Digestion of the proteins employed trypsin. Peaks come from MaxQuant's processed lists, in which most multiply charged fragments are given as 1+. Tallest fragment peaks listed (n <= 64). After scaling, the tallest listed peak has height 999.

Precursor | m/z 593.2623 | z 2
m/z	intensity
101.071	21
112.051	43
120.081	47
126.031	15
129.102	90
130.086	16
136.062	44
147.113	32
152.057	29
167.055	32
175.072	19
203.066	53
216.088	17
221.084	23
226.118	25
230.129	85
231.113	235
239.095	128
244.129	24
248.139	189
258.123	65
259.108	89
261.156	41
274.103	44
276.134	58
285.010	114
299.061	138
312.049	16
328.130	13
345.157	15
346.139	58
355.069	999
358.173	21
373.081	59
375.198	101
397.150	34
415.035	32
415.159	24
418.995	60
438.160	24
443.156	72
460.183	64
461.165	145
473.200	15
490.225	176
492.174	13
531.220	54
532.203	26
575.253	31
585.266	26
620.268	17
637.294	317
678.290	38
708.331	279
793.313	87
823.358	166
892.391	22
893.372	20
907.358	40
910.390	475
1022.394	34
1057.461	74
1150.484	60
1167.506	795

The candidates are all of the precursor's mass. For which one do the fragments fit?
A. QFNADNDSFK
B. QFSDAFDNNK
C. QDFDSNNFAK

Final answer: B, QFSDAFDNNK.

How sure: near certain, 99%
Labelled peaks: 101.071 is a1, 120.081 is imm F, 129.102 is y1-H2O, 130.086 is y1-NH3, 147.113 is y1, 175.072 is internal SD-CO, 203.066 is internal SD, 244.129 is y2-NH3, 248.139 is a2, 258.123 is b2-H2O, 259.108 is b2-NH3, 261.156 is y2, 274.103 is internal SDA, 276.134 is b2, 345.157 is b3-H2O, 346.139 is b3-NH3, 358.173 is y3-NH3, 375.198 is y3, 460.183 is b4-H2O, 461.165 is b4-NH3, 473.200 is y4-NH3, 490.225 is y4, 531.220 is b5-H2O, 532.203 is b5-NH3, 620.268 is y5-NH3, 637.294 is y5, 678.290 is b6-H2O, 708.331 is y6, 793.313 is b7-H2O, 823.358 is y7, 907.358 is b8-H2O, 910.390 is y8, 1022.394 is b9-NH3, 1057.461 is y9